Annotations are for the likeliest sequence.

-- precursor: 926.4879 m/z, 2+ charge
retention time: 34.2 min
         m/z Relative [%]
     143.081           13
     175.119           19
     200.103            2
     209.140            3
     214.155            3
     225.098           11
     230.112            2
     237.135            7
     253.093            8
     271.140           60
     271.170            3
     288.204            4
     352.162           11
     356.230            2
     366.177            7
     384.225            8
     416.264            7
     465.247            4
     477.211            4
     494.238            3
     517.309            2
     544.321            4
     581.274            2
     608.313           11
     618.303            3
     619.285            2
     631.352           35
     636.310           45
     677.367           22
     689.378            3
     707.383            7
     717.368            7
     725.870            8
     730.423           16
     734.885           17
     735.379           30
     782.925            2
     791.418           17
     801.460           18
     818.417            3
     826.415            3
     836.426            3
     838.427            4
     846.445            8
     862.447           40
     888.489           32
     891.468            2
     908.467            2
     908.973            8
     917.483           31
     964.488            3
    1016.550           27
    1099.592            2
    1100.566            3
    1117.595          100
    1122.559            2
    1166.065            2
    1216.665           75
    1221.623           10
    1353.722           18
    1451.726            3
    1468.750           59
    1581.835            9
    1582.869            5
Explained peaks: 175.119 is y1 +R, 288.204 is y2 +I, 416.264 is y3 +Q, 544.321 is y4 +Q, 631.352 is y5 +S, 730.423 is y6 +V, 801.460 is y7 +A, 888.489 is y8 +S, 1016.550 is y9 +Q, 1117.595 is y10 +T, 1216.665 is y11 +V, 1353.722 is y12 +H, 677.367 is y12²⁺, 1468.750 is y13 +N[+0.9840], 734.885 is y13²⁺, 1581.835 is y14 +L, 791.418 is y14²⁺, 143.081 is b2 +AA, 271.140 is b3 +Q, 384.225 is b4 +L, 636.310 is b6 +N[+0.9840]H, 735.379 is b7 +V, 836.426 is b8 +T, 964.488 is b9 +Q, 1122.559 is b11 +SA, 1221.623 is b12 +V, 1099.592 is y10-H2O, 1100.566 is y10-NH3, 1451.726 is y13-NH3, 725.870 is y13-H2O²⁺, 846.445 is y15-H2O²⁺, 618.303 is b6-H2O, 619.285 is b6-NH3, 717.368 is b7-H2O, 818.417 is b8-H2O, 356.230 is a4, 608.313 is a6, 707.383 is a7, 917.483 is precursor-H2O²⁺, 200.103 is int. AQ, 209.140 is int. HV-CO, 225.098 is int. N[+0.9840]H-CO, 230.112 is int. TQ, 237.135 is int. HV, 253.093 is int. N[+0.9840]H, 352.162 is int. N[+0.9840]HV, 366.177 is int. LN[+0.9840]H, 465.247 is int. LN[+0.9840]HV, 494.238 is int. QLN[+0.9840]H
What it could be:
#1 AAQLN[+0.9840]HVTQSAVSQQIR (confidence 0.99)
Modifications: deamidation on N5
Formula: C77H130N26O27
Calculated monoisotopic mass: 1850.9599 Da
Error: +0.7 ppm
Matched intensity: 90%
Backbone bonds with an ion: 15 of 16
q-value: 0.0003
Protein match: Transcriptional regulator, LysR family (MXAN_1402, Q1DCG4)
Position in protein: 21-37
Species: Myxococcus xanthus
Residues the ladder does not order: none

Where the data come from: The biological material was derived from Myxococcus xanthus DK 1622. Sample conditions: strain: DK1622 derivative. Cleavage enzyme: trypsin. The mass spectrometer was Q Exactive.